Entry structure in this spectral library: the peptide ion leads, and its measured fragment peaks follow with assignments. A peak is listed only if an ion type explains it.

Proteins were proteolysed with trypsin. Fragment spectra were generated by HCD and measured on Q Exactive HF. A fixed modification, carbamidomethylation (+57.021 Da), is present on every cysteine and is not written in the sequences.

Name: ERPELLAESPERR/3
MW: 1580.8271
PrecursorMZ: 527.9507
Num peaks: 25
102.055 28 a1
166.114 76 y2++
175.119 56 y1
227.103 19 int(PE)
269.124 32 b2-NH3
279.161 13 y4++
286.151 20 b2
314.165 19 y5-NH3++
322.677 81 y5++
331.221 16 y2
396.225 34 b7-H2O++
432.902 29 y11+++
484.934 74 y12+++
512.245 23 b4
521.946 32 parent-H2O+++
522.279 41 parent-NH3+++
535.800 17 y9++
557.312 18 y4
625.333 23 b5
627.321 19 y5-NH3
648.850 100 y11++
738.413 32 b6
809.452 27 b7
827.399 17 y7-NH3
938.495 24 b8
Match confidence: 0.99